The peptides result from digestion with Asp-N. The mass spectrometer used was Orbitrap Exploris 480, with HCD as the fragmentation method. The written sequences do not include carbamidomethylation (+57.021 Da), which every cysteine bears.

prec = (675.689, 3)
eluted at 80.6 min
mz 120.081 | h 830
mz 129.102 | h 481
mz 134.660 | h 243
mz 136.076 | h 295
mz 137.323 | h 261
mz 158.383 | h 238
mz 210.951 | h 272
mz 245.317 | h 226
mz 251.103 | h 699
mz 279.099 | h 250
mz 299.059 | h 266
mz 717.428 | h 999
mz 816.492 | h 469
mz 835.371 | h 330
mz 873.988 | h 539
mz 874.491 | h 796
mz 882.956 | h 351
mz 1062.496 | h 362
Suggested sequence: DYANRTNINFVTQRVLT
Assignment confidence: probable
Calculated monoisotopic mass: 2024.0439 Da | Intensity explained: 70% | Backbone bonds with an ion: 5 of 16
Fragment annotation: immonium F at 120.081; immonium Y at 136.076; a2 at 251.103; b2 at 279.099; y6 at 717.428; y7 at 816.492; b7 at 835.371; y15^2 at 873.988; y15^2+i at 874.491; b9 at 1062.496